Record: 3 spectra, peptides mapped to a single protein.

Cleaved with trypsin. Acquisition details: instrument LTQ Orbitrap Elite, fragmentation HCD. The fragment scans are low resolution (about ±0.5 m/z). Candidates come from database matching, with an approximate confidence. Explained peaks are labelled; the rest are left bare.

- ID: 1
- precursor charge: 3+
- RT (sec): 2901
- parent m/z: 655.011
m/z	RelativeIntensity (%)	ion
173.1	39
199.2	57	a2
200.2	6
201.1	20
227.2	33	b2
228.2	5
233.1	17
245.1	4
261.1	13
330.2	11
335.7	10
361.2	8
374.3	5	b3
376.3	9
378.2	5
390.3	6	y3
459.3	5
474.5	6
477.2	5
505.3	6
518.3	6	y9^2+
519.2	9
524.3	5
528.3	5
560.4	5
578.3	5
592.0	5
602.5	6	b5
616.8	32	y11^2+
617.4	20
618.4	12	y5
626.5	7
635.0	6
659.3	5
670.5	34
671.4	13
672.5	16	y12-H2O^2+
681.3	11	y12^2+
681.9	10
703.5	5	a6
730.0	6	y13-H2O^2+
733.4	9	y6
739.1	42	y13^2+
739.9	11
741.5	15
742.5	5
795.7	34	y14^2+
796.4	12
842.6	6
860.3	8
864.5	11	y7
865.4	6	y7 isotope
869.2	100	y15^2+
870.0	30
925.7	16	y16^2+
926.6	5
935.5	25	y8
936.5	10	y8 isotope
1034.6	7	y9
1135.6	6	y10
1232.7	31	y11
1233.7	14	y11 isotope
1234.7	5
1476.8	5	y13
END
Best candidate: ILFLDEPTVAMDVESRK, high

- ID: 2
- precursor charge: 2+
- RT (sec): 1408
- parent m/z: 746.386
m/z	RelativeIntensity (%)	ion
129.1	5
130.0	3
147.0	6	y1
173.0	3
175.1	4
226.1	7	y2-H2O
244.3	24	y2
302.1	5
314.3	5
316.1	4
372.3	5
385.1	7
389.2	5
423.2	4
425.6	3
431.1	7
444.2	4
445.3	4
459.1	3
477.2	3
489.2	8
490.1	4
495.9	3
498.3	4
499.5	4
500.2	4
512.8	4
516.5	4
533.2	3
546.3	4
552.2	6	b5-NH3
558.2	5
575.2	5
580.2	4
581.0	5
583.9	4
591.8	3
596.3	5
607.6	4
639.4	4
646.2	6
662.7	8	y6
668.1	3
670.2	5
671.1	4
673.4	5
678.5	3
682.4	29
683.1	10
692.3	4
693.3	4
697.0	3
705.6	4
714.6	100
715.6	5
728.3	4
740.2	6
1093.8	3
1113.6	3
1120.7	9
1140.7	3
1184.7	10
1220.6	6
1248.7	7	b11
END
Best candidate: RLDIAM(+15.99)NM(+15.99)ISAPK, high

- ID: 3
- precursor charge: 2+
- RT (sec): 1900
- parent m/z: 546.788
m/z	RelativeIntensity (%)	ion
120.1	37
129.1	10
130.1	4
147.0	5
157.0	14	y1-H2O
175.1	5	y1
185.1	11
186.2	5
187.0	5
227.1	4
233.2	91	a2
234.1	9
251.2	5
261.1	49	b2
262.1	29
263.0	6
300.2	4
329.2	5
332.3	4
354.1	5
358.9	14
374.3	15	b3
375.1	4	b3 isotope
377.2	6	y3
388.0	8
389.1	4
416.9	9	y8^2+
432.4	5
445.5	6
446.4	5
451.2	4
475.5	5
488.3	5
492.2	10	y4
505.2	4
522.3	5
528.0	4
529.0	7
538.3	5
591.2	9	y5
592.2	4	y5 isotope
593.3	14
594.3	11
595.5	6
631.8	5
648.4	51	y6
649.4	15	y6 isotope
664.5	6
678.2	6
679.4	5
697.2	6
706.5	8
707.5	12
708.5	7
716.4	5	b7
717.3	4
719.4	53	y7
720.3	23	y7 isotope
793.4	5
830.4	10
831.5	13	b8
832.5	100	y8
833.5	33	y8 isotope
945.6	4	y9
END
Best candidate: FILAGVDDSR, high

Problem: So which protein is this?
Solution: ABC transporter related (Ccel_3262, B8I0Z5, Ruminiclostridium cellulolyticum).

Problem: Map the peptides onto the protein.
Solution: RLDIAMNMISAPK (143-155), ILFLDEPTVAMDVESRK (156-172), FILAGVDDSR (264-273).

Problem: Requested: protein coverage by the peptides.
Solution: The sequence coverage is 40 of 320 residues, equal to 12%.